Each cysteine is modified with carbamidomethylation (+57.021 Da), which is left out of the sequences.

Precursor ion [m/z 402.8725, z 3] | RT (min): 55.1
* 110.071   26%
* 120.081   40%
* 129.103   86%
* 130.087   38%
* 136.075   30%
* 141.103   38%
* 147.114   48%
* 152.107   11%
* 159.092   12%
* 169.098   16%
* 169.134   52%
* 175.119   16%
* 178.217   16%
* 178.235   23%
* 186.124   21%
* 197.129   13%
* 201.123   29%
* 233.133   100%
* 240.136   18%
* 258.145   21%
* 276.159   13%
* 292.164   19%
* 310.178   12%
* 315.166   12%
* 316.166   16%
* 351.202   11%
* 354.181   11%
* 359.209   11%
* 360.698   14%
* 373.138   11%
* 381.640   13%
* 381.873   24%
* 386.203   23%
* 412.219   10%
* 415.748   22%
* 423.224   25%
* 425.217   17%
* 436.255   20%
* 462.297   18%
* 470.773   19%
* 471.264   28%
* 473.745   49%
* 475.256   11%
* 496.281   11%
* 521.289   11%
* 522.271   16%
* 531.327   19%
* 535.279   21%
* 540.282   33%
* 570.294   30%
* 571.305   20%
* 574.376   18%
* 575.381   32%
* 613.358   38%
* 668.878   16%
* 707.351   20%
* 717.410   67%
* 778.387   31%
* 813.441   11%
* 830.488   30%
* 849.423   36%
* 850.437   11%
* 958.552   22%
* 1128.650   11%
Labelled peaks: 147.114 -> y1 | 276.159 -> y2 | 423.224 -> y3 | 570.294 -> y4 | 707.351 -> y5 | 354.181 -> y5++ | 778.387 -> y6 | 849.423 -> y7 | 425.217 -> y7++ | 473.745 -> y8++ | 316.166 -> y8+++ | 129.103 -> y1-H2O | 130.087 -> y1-NH3 | 258.145 -> y2-H2O | 521.289 -> y9-H2O++ | 197.129 -> b2-CH4SO | 436.255 -> b5-CH4SO | 233.133 -> a2 | 240.136 -> int PAA | 110.071 -> imm. H | 120.081 -> imm. F
Ranked matches:
1. M(ox)IPAAHFFEK (confidence 99%)
PTMs: oxidation on M1
Calculated monoisotopic mass: 1205.5903 Da
Precursor mass error: +4.4 ppm
Explained intensity: 43%
Cleavages seen: 8 of 9
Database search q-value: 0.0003
Order not shown by the fragments: M1-I2
Likely also present: AGKEPGLQIWRVEK (4+, m/z 403.48): 386.203 -> b4 | 531.327 -> y4 | 540.282 -> b6 | 717.410 -> y5 | 830.488 -> y6 | 958.552 -> y7 | 1128.650 -> y9

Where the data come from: Cleaved with trypsin. Fragmentation by HCD; spectra measured on Orbitrap Fusion Lumos.